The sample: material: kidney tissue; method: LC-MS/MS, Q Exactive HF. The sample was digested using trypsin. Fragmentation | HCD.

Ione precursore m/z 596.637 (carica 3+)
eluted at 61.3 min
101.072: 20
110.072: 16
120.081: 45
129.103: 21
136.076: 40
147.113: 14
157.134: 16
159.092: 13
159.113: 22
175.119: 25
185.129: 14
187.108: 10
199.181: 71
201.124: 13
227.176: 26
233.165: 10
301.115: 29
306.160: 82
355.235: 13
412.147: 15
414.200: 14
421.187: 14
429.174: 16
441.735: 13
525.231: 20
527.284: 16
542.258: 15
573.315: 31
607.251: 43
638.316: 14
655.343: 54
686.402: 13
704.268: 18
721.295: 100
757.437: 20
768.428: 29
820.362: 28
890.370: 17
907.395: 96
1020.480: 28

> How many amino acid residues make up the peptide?
16 residues in total.

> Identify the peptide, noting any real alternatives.
LIQGDQILSVNGEDMR
Confidence in the match: confident, 99%

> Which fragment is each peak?
101.072  imm(Q)
159.113  int SV-CO
175.119  y1
187.108  int SV
199.181  a2
201.124  int LS
227.176  b2
301.115  int QGD
306.160  y2
355.235  b3
414.200  int IQGD
421.187  y3
429.174  int QGDQ
527.284  b5
607.251  y5
638.316  b6-NH3
655.343  b6
704.268  y6-NH3
721.295  y6
768.428  b7
820.362  y7
890.370  y8-NH3
907.395  y8
1020.480  y9

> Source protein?
InaD-like protein (PATJ, Q8NI35), residues 1574 to 1589.